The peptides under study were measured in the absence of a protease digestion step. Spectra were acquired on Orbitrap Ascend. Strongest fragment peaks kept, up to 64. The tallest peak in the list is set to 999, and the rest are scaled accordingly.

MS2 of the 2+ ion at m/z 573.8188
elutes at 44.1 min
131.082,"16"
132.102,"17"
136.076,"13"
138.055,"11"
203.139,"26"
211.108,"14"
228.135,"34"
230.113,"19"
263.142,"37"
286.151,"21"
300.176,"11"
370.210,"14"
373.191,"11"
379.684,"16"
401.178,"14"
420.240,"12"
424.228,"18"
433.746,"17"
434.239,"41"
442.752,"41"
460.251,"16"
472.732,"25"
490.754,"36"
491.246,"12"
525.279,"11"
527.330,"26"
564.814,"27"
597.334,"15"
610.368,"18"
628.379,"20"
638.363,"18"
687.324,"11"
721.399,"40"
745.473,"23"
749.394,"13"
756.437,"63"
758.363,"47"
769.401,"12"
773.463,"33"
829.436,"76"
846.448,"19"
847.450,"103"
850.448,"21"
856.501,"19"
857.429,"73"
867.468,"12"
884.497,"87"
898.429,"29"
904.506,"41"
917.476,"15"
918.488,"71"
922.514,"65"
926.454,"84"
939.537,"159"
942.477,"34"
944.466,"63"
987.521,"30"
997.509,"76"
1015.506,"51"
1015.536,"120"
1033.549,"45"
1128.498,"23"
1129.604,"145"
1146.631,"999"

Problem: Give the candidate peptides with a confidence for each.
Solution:
- REKLTQQMI - 0.99

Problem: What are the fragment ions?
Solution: y1 at 132.102, y2 at 263.142, b2 at 286.151, b6-NH3++ at 370.210, y3-H2O at 373.191, b7-H2O++ at 433.746, b7-NH3++ at 434.239, b7++ at 442.752, b4 at 527.330, prec-H2O++ at 564.814, b5-H2O at 610.368, b5 at 628.379, b6 at 756.437, a7 at 856.501, b7-NH3 at 867.468, b7 at 884.497, b8 at 1015.536, prec at 1146.631

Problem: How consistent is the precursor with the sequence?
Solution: The calculated m/z equals 573.8186; accordingly, the error equals +0.3 ppm.

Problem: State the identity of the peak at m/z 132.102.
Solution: The identity of the m/z 132.102 peak is y1: the last residue (I), charge 1+.